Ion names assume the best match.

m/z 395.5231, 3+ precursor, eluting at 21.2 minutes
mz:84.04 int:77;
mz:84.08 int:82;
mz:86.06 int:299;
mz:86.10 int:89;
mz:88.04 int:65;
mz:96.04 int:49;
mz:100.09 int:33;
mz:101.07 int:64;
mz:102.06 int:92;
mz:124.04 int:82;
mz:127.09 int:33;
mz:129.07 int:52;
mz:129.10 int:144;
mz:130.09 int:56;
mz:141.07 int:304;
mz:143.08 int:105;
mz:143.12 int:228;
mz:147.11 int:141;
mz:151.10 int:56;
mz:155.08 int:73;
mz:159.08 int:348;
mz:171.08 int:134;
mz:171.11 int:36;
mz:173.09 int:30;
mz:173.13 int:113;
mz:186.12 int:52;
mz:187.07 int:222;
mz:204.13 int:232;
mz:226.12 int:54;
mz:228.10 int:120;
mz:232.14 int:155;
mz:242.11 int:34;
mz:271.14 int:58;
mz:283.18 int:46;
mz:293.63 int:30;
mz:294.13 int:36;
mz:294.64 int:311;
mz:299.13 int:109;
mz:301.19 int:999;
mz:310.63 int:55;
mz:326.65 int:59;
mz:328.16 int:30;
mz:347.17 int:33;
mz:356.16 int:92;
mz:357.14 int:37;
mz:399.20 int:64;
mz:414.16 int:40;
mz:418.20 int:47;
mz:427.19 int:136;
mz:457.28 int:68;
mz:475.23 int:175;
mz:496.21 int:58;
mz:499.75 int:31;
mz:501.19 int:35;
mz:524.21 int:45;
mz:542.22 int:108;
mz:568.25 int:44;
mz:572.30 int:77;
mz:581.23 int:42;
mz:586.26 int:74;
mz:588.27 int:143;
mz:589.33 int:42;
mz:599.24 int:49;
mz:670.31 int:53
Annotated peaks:
84.04	immonium E-H2O
84.08	immonium K-NH3
88.04	immonium D
102.06	immonium E
129.10	y1-H2O
130.09	y1-NH3
147.11	y1
151.10	y3^2
159.08	a2
186.12	y2-H2O
187.07	b2
204.13	y2
228.10	internal-P(+15.99)GG
283.18	y3-H2O
299.13	internal-P(+15.99)GGA
301.19	y3
356.16	internal-P(+15.99)GGAG
357.14	b4
414.16	b5
427.19	internal-P(+15.99)GGAGA
457.28	y5
499.75	y12^2
524.21	b7-H2O
542.22	b7
572.30	y6
Match: GEP(+15.99)GGAGADGVPGK (moderate, 70%)
Precursor neutral mass: 1183.547 Da

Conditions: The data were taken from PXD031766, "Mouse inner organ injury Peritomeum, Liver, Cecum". The sample under study is from Mus musculus. Experimental condition: strain: C57BL/6J; genotype: wild type; material: peritoneum; site: distant wound; treatment: surface matrix labeling with NHS-biotin and distant injury; time: 24 hours post injury; extract: streptavidin pulldown of biotin-labeled matrix. Protein digestion was performed with trypsin. The instrument was Q Exactive HF, and the fragmentation method was HCD.